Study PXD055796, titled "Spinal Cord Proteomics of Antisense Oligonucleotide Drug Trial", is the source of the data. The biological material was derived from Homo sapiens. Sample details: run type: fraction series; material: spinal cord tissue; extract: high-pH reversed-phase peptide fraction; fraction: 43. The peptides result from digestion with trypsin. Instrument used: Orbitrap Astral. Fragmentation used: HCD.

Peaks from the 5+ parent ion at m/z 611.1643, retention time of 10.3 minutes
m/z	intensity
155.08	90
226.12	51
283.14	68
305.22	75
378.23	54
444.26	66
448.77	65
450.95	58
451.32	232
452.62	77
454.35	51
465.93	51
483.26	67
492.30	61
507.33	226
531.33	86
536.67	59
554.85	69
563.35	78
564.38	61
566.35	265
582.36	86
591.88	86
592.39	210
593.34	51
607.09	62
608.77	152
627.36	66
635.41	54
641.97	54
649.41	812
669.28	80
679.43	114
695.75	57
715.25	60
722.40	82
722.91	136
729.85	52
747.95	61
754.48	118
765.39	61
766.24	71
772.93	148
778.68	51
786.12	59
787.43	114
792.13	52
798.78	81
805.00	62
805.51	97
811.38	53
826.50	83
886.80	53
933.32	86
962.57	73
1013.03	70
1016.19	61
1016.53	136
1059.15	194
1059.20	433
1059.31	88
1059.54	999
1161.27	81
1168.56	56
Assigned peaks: 451.32 y(1); 566.35 y(2); 679.43 y(3); 722.40 y(11)^2; 772.93 y(12)^2; 507.33 b(3)^2; 592.39 b(5)^2; 649.41 b(6)^2; 754.48 b(8)^2; 805.00 b(9)^2; 444.26 y(5)-NH3^2; 283.14 internal-QGP; 483.26 internal-PGVTQ; 305.22 intact tag; 722.91 y(11)^2 isotope
Best match: [TMTpro]-K[TMTpro]YILGNPLTPGVTQGPQIDK[TMTpro] [0.90]
Mass error: -3.2 ppm; Bond coverage: 8 of 19; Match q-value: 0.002; Source protein: Aldehyde dehydrogenase 1A1 (ALDH1A1, P00352); Neutral mass: 3050.785 Da